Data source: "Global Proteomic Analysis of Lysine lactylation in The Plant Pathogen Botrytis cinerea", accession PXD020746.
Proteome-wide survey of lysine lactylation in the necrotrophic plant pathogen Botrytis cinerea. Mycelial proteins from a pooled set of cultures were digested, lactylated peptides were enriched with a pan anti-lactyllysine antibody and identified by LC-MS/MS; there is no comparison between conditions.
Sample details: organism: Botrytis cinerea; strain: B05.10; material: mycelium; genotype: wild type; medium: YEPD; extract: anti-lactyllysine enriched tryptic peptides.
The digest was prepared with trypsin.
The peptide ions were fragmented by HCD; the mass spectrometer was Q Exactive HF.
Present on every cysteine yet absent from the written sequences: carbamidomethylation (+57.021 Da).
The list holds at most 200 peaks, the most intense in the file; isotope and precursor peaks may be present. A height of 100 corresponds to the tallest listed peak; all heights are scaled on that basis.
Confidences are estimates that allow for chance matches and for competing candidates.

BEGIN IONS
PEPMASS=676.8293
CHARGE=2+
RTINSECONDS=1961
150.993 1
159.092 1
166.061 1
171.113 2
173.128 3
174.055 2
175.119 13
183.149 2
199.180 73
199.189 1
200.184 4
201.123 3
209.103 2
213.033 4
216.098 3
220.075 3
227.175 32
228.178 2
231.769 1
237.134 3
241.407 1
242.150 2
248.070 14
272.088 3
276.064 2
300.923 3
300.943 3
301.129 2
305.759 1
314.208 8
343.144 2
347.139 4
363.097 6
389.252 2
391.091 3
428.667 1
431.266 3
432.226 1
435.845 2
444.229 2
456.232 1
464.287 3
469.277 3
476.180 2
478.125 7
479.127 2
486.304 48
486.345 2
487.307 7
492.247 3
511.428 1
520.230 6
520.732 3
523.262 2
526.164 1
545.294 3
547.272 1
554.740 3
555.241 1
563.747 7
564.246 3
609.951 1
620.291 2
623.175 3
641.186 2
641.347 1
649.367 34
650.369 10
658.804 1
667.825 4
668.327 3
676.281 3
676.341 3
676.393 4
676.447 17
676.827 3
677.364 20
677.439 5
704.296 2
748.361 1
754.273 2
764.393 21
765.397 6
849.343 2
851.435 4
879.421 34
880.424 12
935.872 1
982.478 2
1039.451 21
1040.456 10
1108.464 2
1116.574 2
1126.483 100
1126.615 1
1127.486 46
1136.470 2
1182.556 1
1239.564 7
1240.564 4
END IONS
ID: LLSCDDYPK[hydroxyisobutyryl]R - highly likely
Modified residues: hydroxyisobutyrylation on K9; Calculated mass: 1351.6442 Da; Bond coverage: 9 of 9; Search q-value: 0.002; Residues whose order the peaks leave open: none
Peak annotations: internal-LS-CO 173.128; y1 175.119; a2 199.180; a2 13C 200.184; internal-LS 201.123; internal-SC-CO 220.075; b2 227.175; b2 13C 228.178; internal-SC 248.070; internal-CD 276.064; b3 314.208; internal-SCD 363.097; y2 389.252; internal-CDD 391.091; b4-H2O 456.232; y3-NH3 469.277; internal-LSCD 476.180; internal-SCDD 478.125; internal-SCDD 13C 479.127; y3 486.304; y3 13C 487.307; y7++ 520.230; y7++ 13C 520.732; y8-H2O++ 554.740; y8-H2O++ 13C 555.241; y8++ 563.747; y8++ 13C 564.246; y9++ 620.291; y4 649.367; y4 13C 650.369; precursor-H2O++ 667.825; precursor-H2O++ 13C 668.327; precursor++ 676.827; b6 704.296; y5 764.393; y5 13C 765.397; b7-H2O 849.343; y6 879.421; y6 13C 880.424; y7 1039.451; y7 13C 1040.456; y8-H2O 1108.464; y8 1126.483; y8 13C 1127.486; y9 1239.564; y9 13C 1240.564